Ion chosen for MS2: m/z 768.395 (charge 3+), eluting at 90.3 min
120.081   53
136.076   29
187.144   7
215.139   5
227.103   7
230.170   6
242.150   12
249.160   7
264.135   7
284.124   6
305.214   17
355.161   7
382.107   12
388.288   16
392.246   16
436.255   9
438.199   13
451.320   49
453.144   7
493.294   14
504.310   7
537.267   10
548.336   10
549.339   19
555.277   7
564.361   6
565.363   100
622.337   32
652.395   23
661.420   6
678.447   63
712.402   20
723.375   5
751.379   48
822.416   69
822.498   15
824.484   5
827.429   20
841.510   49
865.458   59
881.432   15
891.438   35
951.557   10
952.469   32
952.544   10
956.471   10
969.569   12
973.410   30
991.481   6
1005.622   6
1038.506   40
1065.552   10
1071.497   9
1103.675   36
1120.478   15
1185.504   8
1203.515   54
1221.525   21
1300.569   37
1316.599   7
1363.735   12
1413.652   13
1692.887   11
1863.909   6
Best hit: (tmtpro)-STEEAC(triox)FTLQYLNK(tmtpro) [90%]
Modified residues: a TMTpro tag on the N-terminus, trioxidation on C6 and a TMTpro tag on K14; Theoretical neutral mass: 2302.1648 Da; Backbone bonds with an ion: 13 of 13; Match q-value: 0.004; Protein match: Microtubule-associated protein 1B (Map1b, P15205)
Interpreted peaks:
120.081   53 F immonium
136.076   29 Y immonium
187.144   7 TL-CO internal
215.139   5 TL internal
227.103   7 ?
230.170   6 ?
242.150   12 LQ internal
249.160   7 ?
264.135   7 ?
284.124   6 ?
305.214   17 intact tag
355.161   7 ?
382.107   12 ?
388.288   16 ?
392.246   16 b1+
436.255   9 ?
438.199   13 ?
451.320   49 y1+
453.144   7 ?
493.294   14 b2+
504.310   7 ?
537.267   10 ?
548.336   10 y2-NH3+
549.339   19 ?
555.277   7 ?
564.361   6 ?
565.363   100 y2+
622.337   32 b3+
652.395   23 ?
661.420   6 y3-NH3+
678.447   63 y3+
712.402   20 ?
723.375   5 ?
751.379   48 b4+
822.416   69 b5+
822.498   15 ?
824.484   5 y4-NH3+
827.429   20 ?
841.510   49 y4+
865.458   59 ?
881.432   15 ?
891.438   35 ?
951.557   10 ?
952.469   32 ?
952.544   10 y5-NH3+
956.471   10 y13++
969.569   12 y5+
973.410   30 b6+
991.481   6 ?
1005.622   6 ?
1038.506   40 ?
1065.552   10 ?
1071.497   9 ?
1103.675   36 ?
1120.478   15 b7+
1185.504   8 ?
1203.515   54 b8-H2O+
1221.525   21 b8+
1300.569   37 ?
1316.599   7 b9-H2O+
1363.735   12 ?
1413.652   13 ?
1692.887   11 ?
1863.909   6 ?

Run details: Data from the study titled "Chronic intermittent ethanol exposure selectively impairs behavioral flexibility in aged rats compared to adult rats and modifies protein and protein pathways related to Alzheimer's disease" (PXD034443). The sample was prepared from Rattus norvegicus. Sample details: material: hippocampus; time: aged (70 weeks old at start); tmt mix: ethanol gavage and water gavage rats; fraction: 23. The enzyme used for digestion was trypsin. MS instrument: Q Exactive HF.